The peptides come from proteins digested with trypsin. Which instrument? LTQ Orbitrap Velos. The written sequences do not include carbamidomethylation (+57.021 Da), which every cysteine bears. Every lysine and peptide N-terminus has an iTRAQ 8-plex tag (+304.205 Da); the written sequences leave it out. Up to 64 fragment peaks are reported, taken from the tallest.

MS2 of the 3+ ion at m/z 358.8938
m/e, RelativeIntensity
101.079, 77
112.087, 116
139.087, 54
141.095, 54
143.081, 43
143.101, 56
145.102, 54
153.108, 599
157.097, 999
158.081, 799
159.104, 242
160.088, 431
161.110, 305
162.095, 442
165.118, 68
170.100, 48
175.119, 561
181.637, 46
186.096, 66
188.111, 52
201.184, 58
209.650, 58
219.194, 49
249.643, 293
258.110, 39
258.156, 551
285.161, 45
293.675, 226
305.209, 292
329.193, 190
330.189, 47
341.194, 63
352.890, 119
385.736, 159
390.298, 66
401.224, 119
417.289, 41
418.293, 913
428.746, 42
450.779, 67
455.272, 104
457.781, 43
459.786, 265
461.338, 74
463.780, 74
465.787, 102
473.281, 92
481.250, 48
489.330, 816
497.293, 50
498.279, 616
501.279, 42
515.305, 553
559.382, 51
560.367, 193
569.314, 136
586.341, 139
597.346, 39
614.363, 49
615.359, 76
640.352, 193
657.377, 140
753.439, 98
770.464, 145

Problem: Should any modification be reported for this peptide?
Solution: No, none to report.

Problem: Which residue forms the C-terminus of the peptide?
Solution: R (arginine).

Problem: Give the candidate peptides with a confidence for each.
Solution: LAAPSRR (prob. 0.90)

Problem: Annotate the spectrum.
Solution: Imm-R-NH3 = 112.087, int(AA) = 143.081, y1 = 175.119, y4-NH3 2+ = 249.643, y4 2+ = 258.156, y5-NH3 2+ = 285.161, y5 2+ = 293.675, y6 2+ = 329.193, int(PSR) = 341.194, precursor-H2O 3+ = 352.890, a1 = 390.298, y3-NH3 = 401.224, b1 = 418.293, b6 2+ = 450.779, a2 = 461.338, b2 = 489.330, y4-H2O = 497.293, y4-NH3 = 498.279, y4 = 515.305, b3 = 560.367, y5-NH3 = 569.314, y5 = 586.341, y6-NH3 = 640.352, y6 = 657.377

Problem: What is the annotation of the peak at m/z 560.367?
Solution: The annotation at m/z 560.367 is b3, which stands for the first 3 residues (LAA), charge 1+.

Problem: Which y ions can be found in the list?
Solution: y1, y4, y5 and y6.

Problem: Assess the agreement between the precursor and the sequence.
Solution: Since the calculated m/z is 358.8944, the error works out to -1.5 ppm.